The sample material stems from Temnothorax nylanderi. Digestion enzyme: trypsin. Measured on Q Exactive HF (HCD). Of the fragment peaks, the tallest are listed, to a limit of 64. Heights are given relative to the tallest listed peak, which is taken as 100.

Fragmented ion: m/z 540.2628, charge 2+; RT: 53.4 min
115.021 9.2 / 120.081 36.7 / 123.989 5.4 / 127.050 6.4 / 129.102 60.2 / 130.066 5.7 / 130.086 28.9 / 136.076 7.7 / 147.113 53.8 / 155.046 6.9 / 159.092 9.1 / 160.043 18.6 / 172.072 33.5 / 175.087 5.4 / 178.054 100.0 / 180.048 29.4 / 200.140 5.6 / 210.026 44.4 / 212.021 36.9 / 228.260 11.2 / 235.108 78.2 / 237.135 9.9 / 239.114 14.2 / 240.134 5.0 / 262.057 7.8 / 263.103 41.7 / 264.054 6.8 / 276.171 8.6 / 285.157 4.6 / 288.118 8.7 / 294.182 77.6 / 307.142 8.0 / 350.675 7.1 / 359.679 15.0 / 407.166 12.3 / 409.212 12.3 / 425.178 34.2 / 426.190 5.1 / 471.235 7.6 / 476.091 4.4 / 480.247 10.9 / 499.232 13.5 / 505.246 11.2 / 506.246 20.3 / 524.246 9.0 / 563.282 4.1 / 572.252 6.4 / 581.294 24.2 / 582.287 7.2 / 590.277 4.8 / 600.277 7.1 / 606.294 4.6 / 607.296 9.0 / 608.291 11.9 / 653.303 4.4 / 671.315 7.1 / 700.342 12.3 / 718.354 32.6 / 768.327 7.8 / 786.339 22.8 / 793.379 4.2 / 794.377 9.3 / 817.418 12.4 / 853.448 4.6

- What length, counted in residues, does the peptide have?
  It contains 9 residues.

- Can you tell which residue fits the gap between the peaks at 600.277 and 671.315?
  The residue mass of alanine (A) is 71.037, which matches the gap of 71.038.

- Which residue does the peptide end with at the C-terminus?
  Lysine, symbol K.

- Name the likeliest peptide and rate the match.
  * DFVHTADFK - 0.99

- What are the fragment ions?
  a(2)	235.11
y(2)	294.18
y(1)-H2O	129.10
y(1)	147.11
b(2)	263.10
imm. F	120.08
int HTAD	425.18
y(6)	718.35
y(1)-NH3	130.09
y(5)	581.29
b(7)	786.34
y(6)++	359.68
int HT	239.11
b(4)	499.23
y(7)	817.42
y(3)	409.21
y(6)-H2O	700.34
y(4)	480.25
int VH	237.14
int TAD	288.12
y(2)-H2O	276.17
b(7)-H2O	768.33
a(4)	471.24
y(6)-H2O++	350.68
b(6)	671.32
b(5)	600.28
b(6)-H2O	653.30
y(5)-H2O	563.28